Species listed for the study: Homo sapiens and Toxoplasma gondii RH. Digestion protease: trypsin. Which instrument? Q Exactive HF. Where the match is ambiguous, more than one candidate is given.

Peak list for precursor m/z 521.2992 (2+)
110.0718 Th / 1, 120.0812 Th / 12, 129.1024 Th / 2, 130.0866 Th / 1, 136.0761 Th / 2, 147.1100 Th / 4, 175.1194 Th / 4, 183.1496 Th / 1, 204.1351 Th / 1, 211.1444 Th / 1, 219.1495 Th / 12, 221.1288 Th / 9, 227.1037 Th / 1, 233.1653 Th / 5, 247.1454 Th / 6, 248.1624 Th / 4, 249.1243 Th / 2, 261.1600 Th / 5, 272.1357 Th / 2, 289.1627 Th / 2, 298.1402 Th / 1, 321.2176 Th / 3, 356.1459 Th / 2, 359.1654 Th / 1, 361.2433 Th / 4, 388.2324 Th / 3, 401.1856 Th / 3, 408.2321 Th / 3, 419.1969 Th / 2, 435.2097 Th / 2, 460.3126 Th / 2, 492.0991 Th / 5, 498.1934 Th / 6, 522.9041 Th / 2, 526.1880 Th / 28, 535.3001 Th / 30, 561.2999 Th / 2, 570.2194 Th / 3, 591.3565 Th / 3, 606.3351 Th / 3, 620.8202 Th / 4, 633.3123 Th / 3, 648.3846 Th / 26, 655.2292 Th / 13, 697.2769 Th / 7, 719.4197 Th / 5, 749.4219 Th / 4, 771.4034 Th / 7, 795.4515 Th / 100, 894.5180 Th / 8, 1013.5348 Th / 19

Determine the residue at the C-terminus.
R = arginine.

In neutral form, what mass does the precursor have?
The neutral mass is 1040.584 Da, from (m/z − 1.00728) × 2.

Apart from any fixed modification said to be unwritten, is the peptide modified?
None.

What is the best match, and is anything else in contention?
FVFLFVNR (almost certain, 99%)

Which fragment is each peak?
* 175.1194 = y1+
* 289.1627 = y2+
* 388.2324 = y3+
* 535.3001 = y4+
* 648.3846 = y5+
* 795.4515 = y6+
* 894.5180 = y7+
* 247.1454 = b2+
* 272.1357 = y2-NH3+
* 219.1495 = a2+
* 233.1653 = internal FL-CO
* 261.1600 = internal FL
* 408.2321 = internal FLF
* 120.0812 = Imm-F

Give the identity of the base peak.
Assignment for m/z 795.4515: y6+, i.e. the last 6 residues (FLFVNR), charge 1+.

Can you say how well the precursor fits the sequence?
The calculated m/z is 521.2976, so the error is +3.0 ppm.